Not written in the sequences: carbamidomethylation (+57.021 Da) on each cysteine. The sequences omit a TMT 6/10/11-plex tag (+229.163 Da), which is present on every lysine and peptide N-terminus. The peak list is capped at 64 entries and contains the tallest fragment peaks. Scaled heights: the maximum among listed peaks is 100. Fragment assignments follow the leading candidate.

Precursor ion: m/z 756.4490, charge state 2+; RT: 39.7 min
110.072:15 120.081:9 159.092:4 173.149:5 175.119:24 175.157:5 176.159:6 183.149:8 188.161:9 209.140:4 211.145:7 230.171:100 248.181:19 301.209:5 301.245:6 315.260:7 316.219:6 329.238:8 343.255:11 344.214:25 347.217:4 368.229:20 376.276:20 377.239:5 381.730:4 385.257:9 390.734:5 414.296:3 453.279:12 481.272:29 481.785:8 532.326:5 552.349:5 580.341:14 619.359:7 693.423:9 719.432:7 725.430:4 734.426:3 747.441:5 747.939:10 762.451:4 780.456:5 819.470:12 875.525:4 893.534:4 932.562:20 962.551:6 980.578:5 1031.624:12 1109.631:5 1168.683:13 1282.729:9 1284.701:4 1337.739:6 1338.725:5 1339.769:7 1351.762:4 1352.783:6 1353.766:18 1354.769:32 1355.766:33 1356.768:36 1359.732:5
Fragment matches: y1 175.119, y3 385.257, y4 532.326, y5 619.359, y7 819.470, y8 932.562, y9 1031.624, y10 1168.683, b1 344.214, b2 481.272, b3 580.341, b4 693.423, b5 780.456, b5++ 390.734, b6 893.534, b7 980.578, y3-NH3 368.229, b5-H2O 762.451, b5-H2O++ 381.730, b6-H2O 875.525, b7-H2O 962.551, b7-H2O++ 481.785, b8-H2O 1109.631, a1 316.219, a2 453.279, a3 552.349, parent-H2O++ 747.441, parent-NH3++ 747.939, internal PI-CO 183.149, internal PI 211.145, imm(H) 110.072, imm(F) 120.081, tag ion 230.171
Sequence: NHVLSLSFPIR
Probability correct: 0.99
Other contenders: nothing close
Theoretical neutral mass: 1510.8823 Da; Mass error: +0.8 ppm; Matched intensity: 59%; Backbone bonds with an ion: 9 of 10; Residues the ladder does not order: P9-I10

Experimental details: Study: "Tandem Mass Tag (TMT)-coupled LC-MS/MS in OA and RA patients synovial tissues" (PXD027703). Organism of origin: Homo sapiens. Sample conditions: run type: fraction series; material: synovial tissue; mixed groups: rheumatoid arthritis pools and osteoarthritis pools; extract: high pH reversed-phase peptide fraction. The peptides result from digestion with trypsin. Instrument used: Q Exactive. Fragmentation used: HCD.